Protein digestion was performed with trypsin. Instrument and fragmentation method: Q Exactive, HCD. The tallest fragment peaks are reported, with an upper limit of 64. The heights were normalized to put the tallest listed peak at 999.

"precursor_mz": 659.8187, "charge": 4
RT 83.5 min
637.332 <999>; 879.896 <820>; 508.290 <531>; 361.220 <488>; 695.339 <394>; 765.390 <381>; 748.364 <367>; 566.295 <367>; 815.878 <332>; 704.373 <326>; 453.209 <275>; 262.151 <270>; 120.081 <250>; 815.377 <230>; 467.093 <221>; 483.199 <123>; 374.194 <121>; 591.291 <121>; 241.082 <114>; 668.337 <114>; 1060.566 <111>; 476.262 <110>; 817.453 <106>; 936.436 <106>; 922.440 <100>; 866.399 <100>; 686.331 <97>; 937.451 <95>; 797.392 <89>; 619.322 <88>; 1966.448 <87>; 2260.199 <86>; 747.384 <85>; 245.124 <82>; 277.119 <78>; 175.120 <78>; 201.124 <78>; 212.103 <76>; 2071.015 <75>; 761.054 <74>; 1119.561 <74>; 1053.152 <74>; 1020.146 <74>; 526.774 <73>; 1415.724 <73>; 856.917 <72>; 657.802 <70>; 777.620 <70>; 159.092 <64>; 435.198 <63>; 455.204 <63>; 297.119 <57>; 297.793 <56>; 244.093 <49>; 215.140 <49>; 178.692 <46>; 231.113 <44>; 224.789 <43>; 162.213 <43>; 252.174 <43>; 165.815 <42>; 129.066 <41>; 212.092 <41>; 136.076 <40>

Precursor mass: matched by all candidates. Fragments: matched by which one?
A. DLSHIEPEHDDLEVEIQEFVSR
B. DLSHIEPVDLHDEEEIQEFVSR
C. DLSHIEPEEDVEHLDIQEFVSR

It is B, DLSHIEPVDLHDEEEIQEFVSR. Series b and y, matched ions: 12 for A, 14 for B and 11 for C.

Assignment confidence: 99%
Labelled peaks:
120.081: immonium F
175.120: y1
201.124: a2
245.124: y2-NH3
262.151: y2
277.119: int(EF)
361.220: y3
374.194: y6-H2O 2+
435.198: b4-H2O
453.209: b4
508.290: y4
566.295: b5
619.322: y5-H2O
637.332: y5
686.331: b12 2+
695.339: b6
747.384: y6-H2O
748.364: y6-NH3
765.390: y6
815.377: b14 2+
815.878: b14 2+ iso1
879.896: b15 2+
936.436: b16 2+
1119.561: b10